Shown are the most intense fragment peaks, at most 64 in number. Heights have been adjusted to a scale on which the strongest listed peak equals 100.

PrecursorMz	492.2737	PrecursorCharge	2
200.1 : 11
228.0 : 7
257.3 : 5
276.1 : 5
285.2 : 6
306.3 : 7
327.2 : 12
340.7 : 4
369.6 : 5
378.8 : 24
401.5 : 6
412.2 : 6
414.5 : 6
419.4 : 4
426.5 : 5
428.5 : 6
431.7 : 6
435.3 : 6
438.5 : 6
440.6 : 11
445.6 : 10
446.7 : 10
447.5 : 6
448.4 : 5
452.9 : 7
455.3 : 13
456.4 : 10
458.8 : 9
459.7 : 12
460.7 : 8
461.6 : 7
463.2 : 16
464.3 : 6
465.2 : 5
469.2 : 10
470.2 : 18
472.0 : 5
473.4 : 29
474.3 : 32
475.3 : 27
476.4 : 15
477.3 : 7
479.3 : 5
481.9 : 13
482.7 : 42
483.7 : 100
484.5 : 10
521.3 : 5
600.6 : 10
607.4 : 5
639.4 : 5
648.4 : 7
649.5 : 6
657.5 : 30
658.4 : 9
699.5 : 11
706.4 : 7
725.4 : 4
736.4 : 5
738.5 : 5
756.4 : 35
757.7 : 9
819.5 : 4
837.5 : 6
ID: NLVH[+57.0215]SGATK (prob. 75%); alternatively something else (prob. 25%)
Matched peaks: 463.2 y5, 657.5 y6, 756.4 y7, 378.8 y7++, 327.2 b3, 521.3 b4, 736.4 b7, 837.5 b8, 639.4 y6-H2O, 648.4 b6-NH3, 819.5 b8-H2O, 200.1 a2, 483.7 p-H2O++, 464.3 y5 iso1, 658.4 y6 iso1

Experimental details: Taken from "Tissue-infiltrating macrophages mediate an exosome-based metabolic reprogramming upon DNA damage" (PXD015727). Species of origin: Mus musculus. Sample conditions: run type: fraction series; material: bone marrow-derived macrophage conditioned medium; medium: serum-free medium; time: 24 hours culture; extract: SDS-PAGE gel slices, in-gel trypsin digest. The protein sample was treated with trypsin for digestion. The mass spectrometer was LTQ Orbitrap. Fragment tolerance: 0.5 m/z.